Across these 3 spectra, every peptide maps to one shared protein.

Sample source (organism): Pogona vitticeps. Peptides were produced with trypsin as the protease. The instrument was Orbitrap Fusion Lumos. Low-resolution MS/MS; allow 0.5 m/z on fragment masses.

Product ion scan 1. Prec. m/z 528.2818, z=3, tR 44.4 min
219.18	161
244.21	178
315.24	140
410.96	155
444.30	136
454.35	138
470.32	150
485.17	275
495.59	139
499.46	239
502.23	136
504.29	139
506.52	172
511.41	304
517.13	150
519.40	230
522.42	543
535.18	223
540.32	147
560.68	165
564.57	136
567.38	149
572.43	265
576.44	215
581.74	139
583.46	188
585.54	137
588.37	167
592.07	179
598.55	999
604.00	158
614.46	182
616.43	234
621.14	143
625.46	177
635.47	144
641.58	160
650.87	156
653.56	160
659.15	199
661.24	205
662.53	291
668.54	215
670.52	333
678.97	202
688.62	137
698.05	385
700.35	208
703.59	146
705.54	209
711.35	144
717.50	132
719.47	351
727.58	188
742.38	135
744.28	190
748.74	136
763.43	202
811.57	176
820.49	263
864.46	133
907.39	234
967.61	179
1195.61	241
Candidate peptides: {"STAKPMFTFKEAPK": "almost certain"}
Fragment annotation:
598.55: y10²⁺
522.42: precursor-H2O³⁺
698.05: y12²⁺
719.47: y6
670.52: b12²⁺
662.53: y11²⁺
572.43: y5
820.49: y7
1195.61: y10
616.43: b6
763.43: b7
967.61: y8
244.21: y2
506.52: b9²⁺
588.37: a6
410.96: y7²⁺
315.24: y3
444.30: y4
748.74: y13²⁺
864.46: b8

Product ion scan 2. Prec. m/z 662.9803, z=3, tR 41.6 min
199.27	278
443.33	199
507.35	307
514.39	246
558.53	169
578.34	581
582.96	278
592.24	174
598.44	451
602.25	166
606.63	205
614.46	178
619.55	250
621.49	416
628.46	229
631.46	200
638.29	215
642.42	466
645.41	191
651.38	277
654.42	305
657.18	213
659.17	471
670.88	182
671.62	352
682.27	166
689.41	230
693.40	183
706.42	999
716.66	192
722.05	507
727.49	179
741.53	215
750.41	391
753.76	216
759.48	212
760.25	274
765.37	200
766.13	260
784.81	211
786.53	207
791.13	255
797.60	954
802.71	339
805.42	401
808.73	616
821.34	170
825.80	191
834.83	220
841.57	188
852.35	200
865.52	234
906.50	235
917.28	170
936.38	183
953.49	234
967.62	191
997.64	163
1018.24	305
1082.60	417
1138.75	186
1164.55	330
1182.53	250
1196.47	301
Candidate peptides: {"MEKYVVDSETVQANM[Oxidation]AR": "almost certain"}
Fragment annotation:
706.42: y6
578.34: y5
805.42: y7
750.41: b6
1164.55: b10-H2O
507.35: y4
582.96: b10-H2O²⁺
651.38: b5
619.55: y11²⁺ or y16³⁺
1182.53: b10
906.50: y8
865.52: b7
689.41: y6-NH3
657.18: precursor-H2O³⁺

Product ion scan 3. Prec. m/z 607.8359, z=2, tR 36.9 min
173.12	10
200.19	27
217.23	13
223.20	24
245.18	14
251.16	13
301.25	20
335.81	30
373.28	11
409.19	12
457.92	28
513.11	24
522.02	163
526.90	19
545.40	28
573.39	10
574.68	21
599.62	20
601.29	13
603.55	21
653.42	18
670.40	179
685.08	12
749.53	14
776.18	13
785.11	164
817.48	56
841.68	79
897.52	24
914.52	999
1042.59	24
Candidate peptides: {"TAKPFPGVQNR": "almost certain"}
Fragment annotation:
914.52: y8
670.40: y6
522.02: y9²⁺
817.48: y7
335.81: y6²⁺
457.92: y8²⁺
545.40: b5
897.52: y8-NH3
1042.59: y9
301.25: b3
173.12: b2

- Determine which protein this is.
  Synaptopodin-2 isoform X1 (SYNPO2, A0A6J0SQE1).

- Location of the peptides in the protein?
  TAKPFPGVQNR (604-614), STAKPMFTFKEAPK (699-712), MEKYVVDSETVQANMAR (891-907).

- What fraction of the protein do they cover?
  3% coverage, from 42 of 1282 residues.